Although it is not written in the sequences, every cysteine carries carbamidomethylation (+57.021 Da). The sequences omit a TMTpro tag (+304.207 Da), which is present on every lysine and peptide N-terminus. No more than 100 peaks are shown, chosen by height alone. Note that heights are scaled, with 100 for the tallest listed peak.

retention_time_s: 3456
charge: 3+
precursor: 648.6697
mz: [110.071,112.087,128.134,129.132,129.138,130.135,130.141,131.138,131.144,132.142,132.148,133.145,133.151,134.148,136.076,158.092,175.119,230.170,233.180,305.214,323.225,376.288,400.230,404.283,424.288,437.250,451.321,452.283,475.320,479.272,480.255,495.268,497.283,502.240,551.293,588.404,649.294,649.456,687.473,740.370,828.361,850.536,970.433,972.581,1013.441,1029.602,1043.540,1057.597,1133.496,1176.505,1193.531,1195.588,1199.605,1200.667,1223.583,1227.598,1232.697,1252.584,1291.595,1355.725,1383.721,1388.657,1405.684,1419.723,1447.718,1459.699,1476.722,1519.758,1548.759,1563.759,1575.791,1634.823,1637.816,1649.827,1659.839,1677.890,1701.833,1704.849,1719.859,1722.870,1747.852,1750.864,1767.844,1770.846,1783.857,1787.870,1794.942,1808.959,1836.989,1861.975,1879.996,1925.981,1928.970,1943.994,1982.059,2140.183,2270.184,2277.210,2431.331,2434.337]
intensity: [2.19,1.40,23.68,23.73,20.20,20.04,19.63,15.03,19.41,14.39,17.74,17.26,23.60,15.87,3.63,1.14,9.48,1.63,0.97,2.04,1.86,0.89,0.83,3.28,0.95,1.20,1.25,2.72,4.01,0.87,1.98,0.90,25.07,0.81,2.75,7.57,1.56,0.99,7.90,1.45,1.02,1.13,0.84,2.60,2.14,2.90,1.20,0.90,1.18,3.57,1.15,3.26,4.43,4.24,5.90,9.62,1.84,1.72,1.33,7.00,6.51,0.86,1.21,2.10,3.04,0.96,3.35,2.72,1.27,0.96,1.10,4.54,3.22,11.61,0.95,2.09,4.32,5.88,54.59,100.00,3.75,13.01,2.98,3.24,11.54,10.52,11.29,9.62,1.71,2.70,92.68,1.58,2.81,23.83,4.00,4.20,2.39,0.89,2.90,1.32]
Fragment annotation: 175.119 -> y1 +R; 400.230 -> y4 +PGA; 497.283 -> y5 +P; 404.283 -> b1 +V; 475.320 -> b2 +A; 588.404 -> b3 +L; 687.473 -> b4 +V; 850.536 -> b5 +Y; 1447.718 -> b10; 158.092 -> y1-17; 480.255 -> y5-17; 1193.531 -> y11-64; 1405.684 -> y13-64; 1476.722 -> y14-64; 1232.697 -> b9-64; 1383.721 -> b10-64; 376.288 -> a1; 1419.723 -> a10; 1943.994 -> precursor; 112.087 -> R-17 immonium; 136.076 -> Y immonium; 305.214 -> tag ion; 128.134 -> reporter ion; 129.132 -> reporter ion; 129.138 -> reporter ion; 130.135 -> reporter ion; 130.141 -> reporter ion; 131.138 -> reporter ion; 131.144 -> reporter ion; 132.142 -> reporter ion; 132.148 -> reporter ion; 133.145 -> reporter ion; 133.151 -> reporter ion; 134.148 -> reporter ion
Best hit: VALVYGQM[Oxidation]NEPPGAR, carrying a sodium ion in place of a proton (+21.982 Da) at an undetermined site [possible]
Observed mass: 1942.987 Da

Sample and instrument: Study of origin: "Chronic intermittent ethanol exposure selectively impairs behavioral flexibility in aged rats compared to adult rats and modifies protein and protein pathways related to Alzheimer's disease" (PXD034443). Source species: Rattus norvegicus. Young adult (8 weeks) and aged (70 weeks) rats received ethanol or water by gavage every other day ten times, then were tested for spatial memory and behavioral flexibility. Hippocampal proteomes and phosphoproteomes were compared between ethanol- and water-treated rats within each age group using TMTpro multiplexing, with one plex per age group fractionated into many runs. Sample details: material: hippocampus; time: aged (70 weeks old at start); tmt mix: ethanol gavage and water gavage rats; fraction: 7. Enzymatic digestion was performed using trypsin. Measurements were performed with Q Exactive HF as the instrument.